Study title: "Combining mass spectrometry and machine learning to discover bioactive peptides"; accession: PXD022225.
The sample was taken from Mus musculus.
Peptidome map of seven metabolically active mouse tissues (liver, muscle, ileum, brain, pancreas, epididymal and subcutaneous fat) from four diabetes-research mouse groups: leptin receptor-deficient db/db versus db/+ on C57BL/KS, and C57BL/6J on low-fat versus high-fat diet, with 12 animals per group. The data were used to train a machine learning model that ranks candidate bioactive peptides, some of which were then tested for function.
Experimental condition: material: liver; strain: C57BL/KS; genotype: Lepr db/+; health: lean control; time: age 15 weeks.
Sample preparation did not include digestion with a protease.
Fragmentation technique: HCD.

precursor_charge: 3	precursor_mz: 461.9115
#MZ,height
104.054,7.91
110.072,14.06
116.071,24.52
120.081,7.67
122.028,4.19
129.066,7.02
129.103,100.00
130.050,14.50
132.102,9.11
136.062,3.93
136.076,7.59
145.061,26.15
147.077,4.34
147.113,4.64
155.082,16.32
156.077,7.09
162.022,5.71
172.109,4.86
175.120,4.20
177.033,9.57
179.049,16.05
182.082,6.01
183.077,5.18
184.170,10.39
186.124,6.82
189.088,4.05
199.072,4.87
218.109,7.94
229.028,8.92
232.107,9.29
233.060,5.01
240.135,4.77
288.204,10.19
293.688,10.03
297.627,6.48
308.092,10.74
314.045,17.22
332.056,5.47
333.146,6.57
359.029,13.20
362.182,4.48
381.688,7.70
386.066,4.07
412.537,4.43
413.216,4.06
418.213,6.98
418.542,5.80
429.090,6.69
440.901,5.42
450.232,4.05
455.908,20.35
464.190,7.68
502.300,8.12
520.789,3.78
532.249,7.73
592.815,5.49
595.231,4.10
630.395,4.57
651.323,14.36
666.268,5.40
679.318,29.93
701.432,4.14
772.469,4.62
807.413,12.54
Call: QAGSHMAAKGKANL
ID confidence: firm, 99%
Calculated monoisotopic mass: 1382.7089 Da
Precursor error: +2.7 ppm
Cleavages seen: 7 of 13
Measured neutral mass: 1382.713 Da
Peak annotations: 104.05 is immonium M, 110.07 is immonium H, 132.10 is y1, 172.11 is a2, 183.08 is b2-NH3, 232.11 is b5-H2O²⁺, 297.63 is b6-H2O²⁺, 333.15 is b7-H2O²⁺, 455.91 is precursor-H2O³⁺, 464.19 is b5-NH3, 502.30 is y5, 520.79 is y10²⁺, 592.82 is y12²⁺, 595.23 is b6-NH3, 630.40 is y6, 666.27 is b7-NH3, 701.43 is y7, 772.47 is y8